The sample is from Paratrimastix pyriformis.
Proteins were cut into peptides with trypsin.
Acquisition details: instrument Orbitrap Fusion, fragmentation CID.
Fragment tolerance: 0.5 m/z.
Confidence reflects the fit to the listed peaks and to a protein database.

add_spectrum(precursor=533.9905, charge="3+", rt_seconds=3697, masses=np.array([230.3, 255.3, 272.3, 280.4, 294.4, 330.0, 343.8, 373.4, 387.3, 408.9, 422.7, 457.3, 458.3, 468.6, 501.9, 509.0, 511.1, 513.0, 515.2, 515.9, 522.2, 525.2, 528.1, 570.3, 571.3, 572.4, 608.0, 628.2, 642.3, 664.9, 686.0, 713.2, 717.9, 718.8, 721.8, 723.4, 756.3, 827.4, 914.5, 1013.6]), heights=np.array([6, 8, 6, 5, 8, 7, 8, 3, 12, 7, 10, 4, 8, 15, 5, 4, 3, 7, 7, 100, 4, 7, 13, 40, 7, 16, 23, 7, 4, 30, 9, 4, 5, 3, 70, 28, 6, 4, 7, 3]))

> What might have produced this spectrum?
(+229.16)-K(+229.16)VSAADIANPR [99%]

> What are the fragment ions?
  272.3 y2
  457.3 y4
  570.3 y5
  756.3 y7
  827.4 y8
  914.5 y9
  294.4 b1(2+)
  387.3 b3(2+)
  422.7 b4(2+)
  515.9 b6(2+)
  572.4 b7(2+)
  608.0 b8(2+)
  664.9 b9(2+)
  255.3 y2-NH3
  528.1 parent-H2O(3+)
  571.3 y5 iso1

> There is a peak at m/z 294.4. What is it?
The ion b1(2+) gives the peak at m/z 294.4; it corresponds to the first residue (K), charge 2+.

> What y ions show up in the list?
y2, y4, y5, y7, y8 and y9.

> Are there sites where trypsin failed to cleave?
The peptide has 1, after K1.